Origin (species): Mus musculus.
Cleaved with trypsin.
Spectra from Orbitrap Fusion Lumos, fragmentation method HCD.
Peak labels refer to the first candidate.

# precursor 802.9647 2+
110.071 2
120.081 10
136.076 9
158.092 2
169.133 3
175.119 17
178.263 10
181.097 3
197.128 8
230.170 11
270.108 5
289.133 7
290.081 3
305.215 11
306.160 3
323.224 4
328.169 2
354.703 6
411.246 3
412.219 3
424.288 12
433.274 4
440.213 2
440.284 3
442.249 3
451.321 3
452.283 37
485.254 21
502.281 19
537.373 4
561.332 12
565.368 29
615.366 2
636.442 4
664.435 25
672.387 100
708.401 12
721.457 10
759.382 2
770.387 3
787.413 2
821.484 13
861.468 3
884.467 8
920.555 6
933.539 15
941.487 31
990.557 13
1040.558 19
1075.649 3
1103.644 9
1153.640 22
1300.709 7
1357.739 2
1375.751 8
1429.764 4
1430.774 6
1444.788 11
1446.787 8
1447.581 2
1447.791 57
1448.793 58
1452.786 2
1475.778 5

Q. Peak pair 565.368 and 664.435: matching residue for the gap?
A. Observed difference: 99.067. Matching residue: valine (V). Residue mass: 99.068.

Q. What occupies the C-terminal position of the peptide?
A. R = arginine.

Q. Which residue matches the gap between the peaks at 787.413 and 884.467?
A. The match is proline (P): gap 97.054, residue mass 97.053.

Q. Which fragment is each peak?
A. 175.119 y1+ +R; 306.160 y2+ +M; 502.281 y4+ +PV; 615.366 y5+ +I; 672.387 y6+ +G; 787.413 y7+ +D; 884.467 y8+ +P; 941.487 y9+ +G; 1040.558 y10+ +V; 1153.640 y11+ +L; 452.283 b1+ +[TMTpro]-F; 565.368 b2+ +L; 664.435 b3+ +V; 721.457 b4+ +G; 933.539 b6+ +PD; 990.557 b7+ +G; 1103.644 b8+ +I; 158.092 y1-NH3+; 289.133 y2-NH3+; 485.254 y4-NH3+; 770.387 y7-NH3+; 424.288 a1+; 537.373 a2+; 636.442 a3+; 1075.649 a8+; 169.133 internal-PV-CO; 197.128 internal-PV; 270.108 internal-GPD; 328.169 internal-PVM; 120.081 immonium F; 305.215 cleaved tag

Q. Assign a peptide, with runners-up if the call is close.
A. [TMTpro]-FLVGPDGIPVMR - high, 99%

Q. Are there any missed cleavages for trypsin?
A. No missed cleavages.

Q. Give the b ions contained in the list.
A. b1, b2, b3, b4, b6, b7 and b8.

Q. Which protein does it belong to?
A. Epididymal secretory glutathione peroxidase (Gpx5, P21765), residues 186 to 197 (not unique: other genes encoding it, 1).